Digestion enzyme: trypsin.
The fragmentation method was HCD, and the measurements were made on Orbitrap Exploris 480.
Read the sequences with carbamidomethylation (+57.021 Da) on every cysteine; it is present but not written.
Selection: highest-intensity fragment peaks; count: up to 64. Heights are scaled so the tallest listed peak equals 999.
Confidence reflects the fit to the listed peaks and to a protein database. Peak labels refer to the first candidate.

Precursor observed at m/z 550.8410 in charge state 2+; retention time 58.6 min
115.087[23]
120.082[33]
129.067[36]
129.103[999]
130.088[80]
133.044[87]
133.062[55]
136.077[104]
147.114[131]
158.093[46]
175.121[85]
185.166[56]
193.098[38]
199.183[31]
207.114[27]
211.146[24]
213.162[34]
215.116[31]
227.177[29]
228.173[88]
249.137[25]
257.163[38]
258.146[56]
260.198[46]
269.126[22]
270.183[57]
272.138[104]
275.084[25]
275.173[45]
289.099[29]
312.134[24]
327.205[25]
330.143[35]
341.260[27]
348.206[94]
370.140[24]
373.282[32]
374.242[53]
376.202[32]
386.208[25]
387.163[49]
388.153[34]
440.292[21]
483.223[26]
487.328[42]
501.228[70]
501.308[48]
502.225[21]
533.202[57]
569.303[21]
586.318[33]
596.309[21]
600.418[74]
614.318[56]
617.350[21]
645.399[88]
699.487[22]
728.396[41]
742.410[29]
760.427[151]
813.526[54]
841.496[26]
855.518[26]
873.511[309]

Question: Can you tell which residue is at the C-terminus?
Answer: The residue is lysine (K).

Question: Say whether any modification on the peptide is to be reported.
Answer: No, none.

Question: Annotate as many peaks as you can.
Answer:
129.103,y1-H2O
130.088,y1-NH3
147.114,y1
211.146,b2-NH3
228.173,b2
260.198,y2
341.260,b3
373.282,y3
386.208,internal-GSQL
388.153,internal-DGSQ
501.308,y9++
645.399,y6
728.396,b7
742.410,y7-H2O
760.427,y7
873.511,y8

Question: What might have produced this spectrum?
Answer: VKLDGSQLIK
Assignment confidence: 99%

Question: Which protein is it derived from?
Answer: 40S ribosomal protein S7 (692716, A0A8R2M6H9), residues 142 to 151 (not unique: other genes encoding it, 1).

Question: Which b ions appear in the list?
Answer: b2, b3 and b7.

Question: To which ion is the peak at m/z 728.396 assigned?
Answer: That's b7 at m/z 728.396, in other words the first 7 residues (VKLDGSQ), charge 1+.

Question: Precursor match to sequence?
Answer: Computed m/z 550.8373, giving +6.7 ppm error.